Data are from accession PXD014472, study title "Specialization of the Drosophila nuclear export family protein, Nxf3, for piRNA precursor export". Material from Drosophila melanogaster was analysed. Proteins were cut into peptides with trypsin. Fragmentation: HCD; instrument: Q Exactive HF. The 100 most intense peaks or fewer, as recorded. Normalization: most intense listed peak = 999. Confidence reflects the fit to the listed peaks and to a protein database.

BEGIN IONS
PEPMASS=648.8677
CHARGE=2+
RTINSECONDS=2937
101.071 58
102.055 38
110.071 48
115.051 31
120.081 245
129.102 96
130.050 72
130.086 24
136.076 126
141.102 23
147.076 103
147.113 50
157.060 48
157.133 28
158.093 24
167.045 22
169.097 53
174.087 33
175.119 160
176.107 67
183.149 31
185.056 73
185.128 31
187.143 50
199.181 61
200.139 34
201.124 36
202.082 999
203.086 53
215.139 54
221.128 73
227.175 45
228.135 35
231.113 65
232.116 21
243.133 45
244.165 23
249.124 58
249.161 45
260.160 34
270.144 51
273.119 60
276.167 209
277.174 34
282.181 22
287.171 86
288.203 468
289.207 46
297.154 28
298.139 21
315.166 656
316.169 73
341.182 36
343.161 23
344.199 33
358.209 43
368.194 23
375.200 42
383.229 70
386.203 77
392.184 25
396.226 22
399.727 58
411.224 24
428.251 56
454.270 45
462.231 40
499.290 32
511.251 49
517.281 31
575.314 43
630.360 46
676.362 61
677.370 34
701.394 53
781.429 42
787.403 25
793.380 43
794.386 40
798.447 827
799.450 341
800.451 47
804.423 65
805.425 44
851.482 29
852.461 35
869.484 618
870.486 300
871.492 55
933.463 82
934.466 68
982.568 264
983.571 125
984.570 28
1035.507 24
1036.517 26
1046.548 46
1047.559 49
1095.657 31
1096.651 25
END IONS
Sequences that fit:
  SNLIAPAINDIR - 99%
Elemental formula: C56H97N17O18; Explained intensity: 67%; Bonds covered: 8 of 11; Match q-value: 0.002; Measured neutral mass: 1295.721 Da
Explained peaks: 141.102 [int(AP-CO)], 157.133 [int(IA-CO)], 158.093 [y1-NH3], 169.097 [int(AP)], 174.087 [a2], 175.119 [y1], 185.056 [b2-NH3], 185.128 [int(IA)], 199.181 [int(LI-CO)], 200.139 [int(NL-CO)], 202.082 [b2], 203.086 [b2 13C], 227.175 [int(LI)], 228.135 [int(NL)], 282.181 [int(IAP)], 287.171 [a3], 288.203 [y2], 289.207 [y2 13C], 297.154 [b3-H2O], 298.139 [b3-NH3], 315.166 [b3], 316.169 [b3 13C], 343.161 [int(IND)], 386.203 [y3-NH3], 396.226 [int(PAIN)], 399.727 [y7++], 411.224 [b4-NH3], 428.251 [b4], 499.290 [b5], 511.251 [int(PAIND)], 630.360 [y5], 701.394 [y6], 798.447 [y7], 799.450 [y7 13C], 800.451 [y7 13C2], 852.461 [y8-NH3], 869.484 [y8], 870.486 [y8 13C], 871.492 [y8 13C2], 982.568 [y9], 983.571 [y9 13C], 984.570 [y9 13C2], 1095.657 [y10], 1096.651 [y10 13C]